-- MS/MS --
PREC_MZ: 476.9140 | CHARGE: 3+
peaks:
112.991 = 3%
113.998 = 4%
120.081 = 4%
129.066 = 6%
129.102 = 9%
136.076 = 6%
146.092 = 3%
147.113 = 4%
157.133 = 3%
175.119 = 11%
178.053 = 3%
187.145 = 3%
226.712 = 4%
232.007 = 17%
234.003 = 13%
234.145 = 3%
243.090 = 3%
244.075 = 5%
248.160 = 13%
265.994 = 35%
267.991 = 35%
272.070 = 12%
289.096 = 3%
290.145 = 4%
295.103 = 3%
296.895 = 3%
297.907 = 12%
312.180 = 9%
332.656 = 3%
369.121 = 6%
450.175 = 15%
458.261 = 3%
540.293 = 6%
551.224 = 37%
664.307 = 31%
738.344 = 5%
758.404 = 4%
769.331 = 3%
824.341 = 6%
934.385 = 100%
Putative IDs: {"KLESVGSGMLDHR": "90%"}
Mods: none
Elemental formula: C59H101N19O20S
Bonds covered: 5 of 12
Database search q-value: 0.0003
Taxon: Homo sapiens
Observed mass: 1427.720 Da
Marked peaks:
  175.119 y(1)
  312.180 y(2)
  540.293 y(4)
  458.261 b(4)
  758.404 b(8)

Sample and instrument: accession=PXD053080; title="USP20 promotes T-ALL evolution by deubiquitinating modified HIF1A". Source species: Homo sapiens. Experimental condition: material: cell lysate immunoprecipitate; genotype: USP20-Flag overexpression; treatment: anti-Flag (USP20-Flag) pull-down. Protease: trypsin. The measurements were made on Orbitrap Exploris 480. Charge deconvolution was applied to those fragments whose charge was readable.